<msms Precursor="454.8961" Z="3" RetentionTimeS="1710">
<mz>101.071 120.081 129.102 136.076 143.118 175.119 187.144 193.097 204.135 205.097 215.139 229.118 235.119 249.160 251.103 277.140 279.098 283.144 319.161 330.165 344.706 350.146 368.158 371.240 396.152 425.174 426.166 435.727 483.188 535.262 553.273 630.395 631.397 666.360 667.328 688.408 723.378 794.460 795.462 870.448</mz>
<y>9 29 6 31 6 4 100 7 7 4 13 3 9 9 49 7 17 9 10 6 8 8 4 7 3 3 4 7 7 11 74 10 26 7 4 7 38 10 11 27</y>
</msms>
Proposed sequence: TLDYFGLPHDGK (prob. 0.99)
PTMs: none
Molecular formula: C63H91N15O19
Calculated monoisotopic mass: 1361.6616 Da
Precursor error: +3.6 ppm
Explained intensity: 78%
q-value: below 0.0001
Species: Akkermansia muciniphila
Marked peaks: 120.081 = F immonium, 129.102 = y(1)-H2O, 136.076 = Y immonium, 187.144 = a(2), 204.135 = y(2), 205.097 = internal-FG, 215.139 = b(2), 229.118 = internal-LD, 235.119 = internal-PH, 251.103 = internal-DY-CO, 277.140 = y(5)(2+), 279.098 = internal-DY, 319.161 = y(3), 330.165 = b(3), 350.146 = internal-PHD, 368.158 = internal-YFG, 426.166 = internal-DYF, 435.727 = y(8)(2+), 483.188 = internal-DYFG, 535.262 = y(5)-H2O, 553.273 = y(5), 666.360 = y(6), 723.378 = y(7), 870.448 = y(8)

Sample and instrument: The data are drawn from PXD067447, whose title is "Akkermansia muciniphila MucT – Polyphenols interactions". The material is from Akkermansia muciniphila ATCC BAA-835. Conditions of this sample: strain: MucT (ATCC BAA-835); material: cells; medium: basal medium; treatment: vehicle control; time: 12 h. The protein sample was treated with trypsin for digestion. Precursors were fragmented using HCD; instrument: Orbitrap Exploris 480.